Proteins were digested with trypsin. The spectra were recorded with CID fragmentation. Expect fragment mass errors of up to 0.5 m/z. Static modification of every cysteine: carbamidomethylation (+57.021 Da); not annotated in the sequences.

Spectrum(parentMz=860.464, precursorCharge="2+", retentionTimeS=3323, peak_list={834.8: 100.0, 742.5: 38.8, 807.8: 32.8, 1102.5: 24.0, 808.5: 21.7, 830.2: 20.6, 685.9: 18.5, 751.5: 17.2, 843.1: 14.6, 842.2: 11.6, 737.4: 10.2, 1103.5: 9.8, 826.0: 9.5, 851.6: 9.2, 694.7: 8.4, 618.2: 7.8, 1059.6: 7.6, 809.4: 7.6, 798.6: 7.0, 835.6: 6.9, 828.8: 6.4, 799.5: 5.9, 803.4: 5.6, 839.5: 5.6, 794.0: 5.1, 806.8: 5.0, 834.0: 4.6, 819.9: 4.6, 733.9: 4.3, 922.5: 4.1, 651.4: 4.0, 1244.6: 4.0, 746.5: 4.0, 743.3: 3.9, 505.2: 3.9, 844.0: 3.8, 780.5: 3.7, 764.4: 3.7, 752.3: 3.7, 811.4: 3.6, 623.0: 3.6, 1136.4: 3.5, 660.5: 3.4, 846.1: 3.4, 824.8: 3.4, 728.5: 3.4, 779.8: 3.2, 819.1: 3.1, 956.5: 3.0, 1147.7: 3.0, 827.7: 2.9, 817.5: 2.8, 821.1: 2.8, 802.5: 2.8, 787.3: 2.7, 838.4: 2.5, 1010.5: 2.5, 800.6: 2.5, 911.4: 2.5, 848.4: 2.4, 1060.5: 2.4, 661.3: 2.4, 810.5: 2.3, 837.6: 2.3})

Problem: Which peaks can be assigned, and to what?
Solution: 742.5 [b14-H2O^2] | 751.5 [b14^2] | 807.8 [b15^2] | 851.6 [prec-H2O^2] | 911.4 [y9] | 922.5 [b8] | 1010.5 [y10] | 1059.6 [b9] | 1060.5 [b9+i] | 1147.7 [y11] | 1244.6 [b11]

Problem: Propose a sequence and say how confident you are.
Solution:
  NIMLTHVLHGQGSIIS: 99%

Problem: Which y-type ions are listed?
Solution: y9, y10 and y11.

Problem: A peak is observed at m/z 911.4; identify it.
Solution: Peak m/z 911.4 -> y9: the last 9 residues (LHGQGSIIS), charge 1+.